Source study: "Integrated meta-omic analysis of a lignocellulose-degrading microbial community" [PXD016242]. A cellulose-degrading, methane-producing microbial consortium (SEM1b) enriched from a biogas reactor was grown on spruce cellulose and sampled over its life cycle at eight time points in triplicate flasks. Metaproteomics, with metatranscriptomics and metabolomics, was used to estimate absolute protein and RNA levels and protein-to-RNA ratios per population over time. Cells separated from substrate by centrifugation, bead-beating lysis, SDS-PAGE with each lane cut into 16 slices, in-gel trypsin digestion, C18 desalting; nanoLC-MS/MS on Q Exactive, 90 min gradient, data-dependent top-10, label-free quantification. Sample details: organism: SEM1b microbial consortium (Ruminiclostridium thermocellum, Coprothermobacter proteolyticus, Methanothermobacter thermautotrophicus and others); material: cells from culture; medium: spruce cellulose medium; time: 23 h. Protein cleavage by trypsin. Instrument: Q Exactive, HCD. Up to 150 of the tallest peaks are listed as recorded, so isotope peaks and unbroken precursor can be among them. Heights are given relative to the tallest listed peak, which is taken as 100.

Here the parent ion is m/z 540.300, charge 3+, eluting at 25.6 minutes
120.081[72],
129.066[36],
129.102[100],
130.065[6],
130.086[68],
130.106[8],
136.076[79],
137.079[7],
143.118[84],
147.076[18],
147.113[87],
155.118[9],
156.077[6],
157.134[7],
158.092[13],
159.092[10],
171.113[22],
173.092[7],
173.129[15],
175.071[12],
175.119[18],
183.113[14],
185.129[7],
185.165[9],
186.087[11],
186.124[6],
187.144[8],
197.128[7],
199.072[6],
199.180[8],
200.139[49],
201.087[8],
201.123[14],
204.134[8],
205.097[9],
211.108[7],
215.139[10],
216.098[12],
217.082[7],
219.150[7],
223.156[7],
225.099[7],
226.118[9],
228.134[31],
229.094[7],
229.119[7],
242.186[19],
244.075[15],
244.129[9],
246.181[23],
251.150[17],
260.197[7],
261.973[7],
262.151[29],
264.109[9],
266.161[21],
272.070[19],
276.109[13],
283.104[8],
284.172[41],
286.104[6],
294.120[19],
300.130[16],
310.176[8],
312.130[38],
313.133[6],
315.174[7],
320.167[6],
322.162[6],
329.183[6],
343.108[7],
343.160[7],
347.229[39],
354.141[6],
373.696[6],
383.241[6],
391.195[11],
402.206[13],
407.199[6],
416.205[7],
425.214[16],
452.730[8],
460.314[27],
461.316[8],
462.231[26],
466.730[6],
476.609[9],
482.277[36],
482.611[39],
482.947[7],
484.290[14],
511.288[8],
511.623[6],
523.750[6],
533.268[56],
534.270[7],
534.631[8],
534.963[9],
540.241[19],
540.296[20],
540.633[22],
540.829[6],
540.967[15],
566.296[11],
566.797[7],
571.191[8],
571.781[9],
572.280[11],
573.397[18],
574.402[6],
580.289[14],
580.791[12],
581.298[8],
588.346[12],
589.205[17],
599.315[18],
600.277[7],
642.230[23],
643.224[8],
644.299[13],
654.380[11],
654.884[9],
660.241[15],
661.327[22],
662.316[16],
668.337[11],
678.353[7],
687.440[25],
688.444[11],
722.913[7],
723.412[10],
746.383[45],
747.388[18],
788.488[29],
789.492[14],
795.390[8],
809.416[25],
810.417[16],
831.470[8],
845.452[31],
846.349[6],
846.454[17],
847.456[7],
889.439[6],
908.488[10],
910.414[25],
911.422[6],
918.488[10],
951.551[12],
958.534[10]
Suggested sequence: SSHLDKYTNLITVK
Reliability: very strong
Mods: none
Calculated mass: 1617.8726 Da
Intensity explained: 39%
Protein's organism: Thermoclostridium stercorarium
Precursor neutral mass: 1617.878 Da
Order taken from the database: D5-K6
Marked peaks: 129.102 [y1-H2O], 130.086 [y1-NH3], 130.106 [y1-H2O iso1], 136.076 [imm. Y], 137.079 [imm. Y iso1], 147.076 [a2], 147.113 [y1], 175.071 [b2], 246.181 [y2], 294.120 [b3-H2O], 312.130 [b3], 313.133 [b3 iso1], 329.183 [int TNL], 347.229 [y3], 407.199 [b4-H2O], 416.205 [b7++], 425.214 [b4], 460.314 [y4], 461.316 [y4 iso1], 466.730 [b8++], 482.277 [y12+++], 482.611 [y12+++ iso1], 482.947 [y12+++ iso2], 511.288 [y13+++], 511.623 [y13+++ iso1], 523.750 [b9++], 540.296 [p+++], 540.633 [p+++ iso1], 540.967 [p+++ iso2], 571.781 [b10-NH3++], 572.280 [b10-NH3++ iso1], 573.397 [y5], 574.402 [y5 iso1], 580.289 [b10++], 580.791 [b10++ iso1], 581.298 [b10++ iso2], 654.380 [y11++], 654.884 [y11++ iso1], 668.337 [b6], 678.353 [b12-H2O++], 687.440 [y6], 688.444 [y6 iso1], 722.913 [y12++], 723.412 [y12++ iso1], 788.488 [y7], 789.492 [y7 iso1], 951.551 [y8]